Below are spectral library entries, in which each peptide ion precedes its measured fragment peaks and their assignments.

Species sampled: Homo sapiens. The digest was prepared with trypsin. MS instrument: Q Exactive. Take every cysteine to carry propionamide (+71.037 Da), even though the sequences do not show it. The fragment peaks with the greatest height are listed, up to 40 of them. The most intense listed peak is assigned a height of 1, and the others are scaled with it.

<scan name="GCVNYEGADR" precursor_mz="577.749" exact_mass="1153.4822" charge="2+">
<mz_array>70.066 72.081 84.081 86.097 104.017 104.053 110.071 111.092 120.081 129.102 130.086 136.075 147.058 147.113 149.104 173.128 175.119 186.069 187.054 193.064 204.080 211.144 226.118 227.175 228.134 232.075 253.092 280.096 351.132 371.238 418.204 483.266 500.276 540.288 547.244 567.296 710.306 726.349 824.351 907.471</mz_array>
<intensity_array>0.33 1.00 0.37 0.79 0.11 0.29 0.26 0.10 0.18 0.53 0.11 0.26 0.16 0.17 0.16 0.18 0.43 0.13 0.27 0.29 0.59 0.12 0.57 0.18 0.10 0.59 0.13 0.31 0.13 0.11 0.38 0.15 0.10 0.28 0.36 0.11 0.20 0.10 0.32 0.12</intensity_array>
<annotation>"" "imm V" "" "" "" "" "" "" "" "" "" "imm Y" "" "" "" "" "y1" "" "" "" "a2" "" "" "" "" "b2" "" "" "" "" "y4" "" "" "" "y5" "" "y6" "" "y7" ""</annotation>
</scan>
Match probability: 99%